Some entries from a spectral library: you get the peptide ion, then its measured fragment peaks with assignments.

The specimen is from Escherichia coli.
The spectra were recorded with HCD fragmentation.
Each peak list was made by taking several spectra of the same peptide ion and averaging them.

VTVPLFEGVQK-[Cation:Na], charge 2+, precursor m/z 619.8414
101.071 6 Imm-Q
110.071 22
120.081 26 Imm-F
128.107 5
129.102 18
130.086 12
136.076 17
147.113 16
155.118 10
159.092 8
170.092 13
173.129 30 a2
175.119 29
183.113 34 b2-H2O
183.150 12 int PL-CO
185.165 7
198.087 12
201.124 27 b2
211.144 7 int PL
219.117 7
258.144 6
266.150 6
282.181 8 b3-H2O
284.197 14
316.129 9
453.245 6 y4
470.250 15 y8²⁺
616.381 7
729.355 14 y6
730.424 14
811.396 41
842.436 16 y7
848.484 6
877.490 10
910.472 7
921.476 6 y8-H2O
936.517 8
939.492 100 y8
1038.560 15 y9
1139.607 12 y10
Posterior probability: 99%

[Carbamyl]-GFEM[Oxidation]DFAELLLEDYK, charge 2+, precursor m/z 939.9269
120.081 100 Imm-F
136.076 9 Imm-Y
147.112 22 y1
177.102 23
248.102 30 b2
259.074 18 int EM[Oxidation]-H2O
277.086 22 int EM[Oxidation]
310.176 74 y2
334.140 20 int DFA
374.102 33
377.147 34 b3
425.204 40 y3
554.246 36 y4
596.198 21
639.210 42 b5
667.327 65 y5
780.413 35 y6
786.274 17 b6
893.497 41 y7
1022.537 42 y8
1093.585 45 y9
Posterior probability: 99%

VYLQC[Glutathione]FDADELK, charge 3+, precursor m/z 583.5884
129.102 12 y1-H2O
130.050 4
130.087 9 y1-NH3
131.118 10
136.076 100 Imm-Y
147.113 19 y1
159.092 3
171.113 4
173.128 3
175.120 3
177.033 5
197.129 3
199.072 4
201.124 5
225.124 5
231.043 6
235.144 61 a2
242.150 13 int LQ
249.160 17 int YL-CO
260.197 15 y2
263.139 25 b2
277.155 7 int YL
371.230 3 y3-H2O
389.240 5 y3
504.268 9
575.303 14 y5
613.744 5
614.240 7 y8-H2O²⁺
622.747 4
641.244 4
661.776 3
679.289 5
690.329 17 y6
706.294 5
718.385 6
788.328 3
837.399 16 y7
972.379 4
1116.434 17
1245.478 7
Posterior probability: 99%

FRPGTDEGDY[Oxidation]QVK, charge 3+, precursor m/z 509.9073
110.072 37
120.081 46 Imm-F
129.102 71 y1-H2O
130.050 16
130.087 46 y1-NH3
133.061 10
136.076 51 Imm-Y
147.077 13
147.113 76 y1
152.071 23
155.082 14 int PG
175.119 26
200.139 11 int QV-CO
217.082 16 int TD
226.119 10
228.134 11 int QV
245.076 10 int DE
246.181 75 y2
287.151 100 b2-NH3
303.146 11
304.178 65 b2
306.108 11
308.124 11 int Y[Oxidation]Q
353.145 14
356.231 12 y3-H2O
357.212 16 y3-NH3
363.178 14 y6²⁺
371.156 42 int PGTD
374.241 16 y3
458.250 12 b4
493.241 21
541.286 11 b5-H2O
553.299 25 y4
559.298 13 b5
668.323 11 y5
674.326 68 b6
690.317 12
709.351 16
723.334 11
725.349 37 y6
Posterior probability: 99%